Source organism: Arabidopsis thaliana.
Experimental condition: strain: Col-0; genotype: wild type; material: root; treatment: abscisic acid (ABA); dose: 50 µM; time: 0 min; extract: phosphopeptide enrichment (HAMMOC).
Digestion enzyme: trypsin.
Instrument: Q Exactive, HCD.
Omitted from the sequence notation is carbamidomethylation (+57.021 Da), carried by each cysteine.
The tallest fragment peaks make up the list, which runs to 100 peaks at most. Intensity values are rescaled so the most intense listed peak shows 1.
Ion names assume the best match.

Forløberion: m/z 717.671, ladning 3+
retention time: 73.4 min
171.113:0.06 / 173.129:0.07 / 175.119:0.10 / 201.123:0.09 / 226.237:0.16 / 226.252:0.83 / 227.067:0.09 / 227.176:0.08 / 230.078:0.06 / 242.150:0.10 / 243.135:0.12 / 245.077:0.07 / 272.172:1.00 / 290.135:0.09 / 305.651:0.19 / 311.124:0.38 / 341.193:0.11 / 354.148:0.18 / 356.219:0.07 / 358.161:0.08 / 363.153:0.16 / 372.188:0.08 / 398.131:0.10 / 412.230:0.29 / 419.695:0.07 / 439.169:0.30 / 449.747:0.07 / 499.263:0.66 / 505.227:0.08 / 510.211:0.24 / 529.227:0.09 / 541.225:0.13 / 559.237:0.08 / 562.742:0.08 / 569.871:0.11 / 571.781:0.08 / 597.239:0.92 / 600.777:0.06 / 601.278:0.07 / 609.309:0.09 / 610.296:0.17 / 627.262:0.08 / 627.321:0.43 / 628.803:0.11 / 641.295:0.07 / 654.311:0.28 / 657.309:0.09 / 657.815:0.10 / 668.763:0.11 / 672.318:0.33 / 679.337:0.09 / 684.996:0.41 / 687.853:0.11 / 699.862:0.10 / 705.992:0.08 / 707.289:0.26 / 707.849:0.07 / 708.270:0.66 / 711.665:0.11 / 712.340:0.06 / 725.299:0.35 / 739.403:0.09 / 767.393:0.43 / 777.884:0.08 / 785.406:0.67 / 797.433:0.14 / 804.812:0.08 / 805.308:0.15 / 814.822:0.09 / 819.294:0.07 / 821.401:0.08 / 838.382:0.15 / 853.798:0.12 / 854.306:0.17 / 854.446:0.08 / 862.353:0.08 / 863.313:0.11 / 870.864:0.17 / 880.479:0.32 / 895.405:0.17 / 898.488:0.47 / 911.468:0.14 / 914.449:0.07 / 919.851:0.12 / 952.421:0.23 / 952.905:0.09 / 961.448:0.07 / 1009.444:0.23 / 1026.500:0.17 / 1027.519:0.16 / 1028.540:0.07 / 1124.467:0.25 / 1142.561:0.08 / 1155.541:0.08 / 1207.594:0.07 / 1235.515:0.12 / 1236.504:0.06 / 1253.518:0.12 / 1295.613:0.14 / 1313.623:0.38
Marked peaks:
y2 272.172
y5 597.239
b7 785.406
y5-H3PO4 499.263
y6-NH3 708.270
b8 898.488
b7-H2O 767.393
y6-H3PO4 627.321
b13 1313.623
y6 725.299
b6 672.318
b8-H2O 880.479
y3 439.169
y4-H3PO4 412.230
b6-H2O 654.311
y6-H2O 707.289
y11 1124.467
y4 510.211
y10 1009.444
y9 952.421
y6-H2O²⁺ 354.148
y8 895.405
y11-H3PO4 1026.500
b9 1027.519
y6²⁺ 363.153
y7 838.382
y8-H3PO4 797.433
y10-H3PO4 911.468
b13-H2O 1295.613
b5-H2O 541.225
y12 1253.518
y12-H2O 1235.515
int(IE) 243.135
parent-H2O³⁺ 711.665
b12²⁺ 628.803
y3-H3PO4 341.193
y1 175.119
int(LQ) 242.150
b13²⁺ isotope 657.815
b2-H2O 227.067
b13²⁺ 657.309
b16²⁺ 821.401
b15²⁺ 777.884
y9-H3PO4 854.446
y11²⁺ 562.742
y12²⁺ 627.262
b5 559.237
y10²⁺ 505.227
y12-H3PO4 1155.541
b10²⁺ 571.781
int(IED) 358.161
b10 1142.561
int(LL) 227.176
b2 245.077
y7²⁺ 419.695
b8²⁺ 449.747
int(LIE) 356.219
int(DGG) 230.078
int(GL) 171.113
Call: EDDKALLIEDGGGLQSAS(ph)PR
Reliability: 99%
Modified residues: phosphorylation on S18
Formula: C86H144N25O37P
Observed mass: 2149.991 Da
Order taken from the database: E1-D2, D3-A5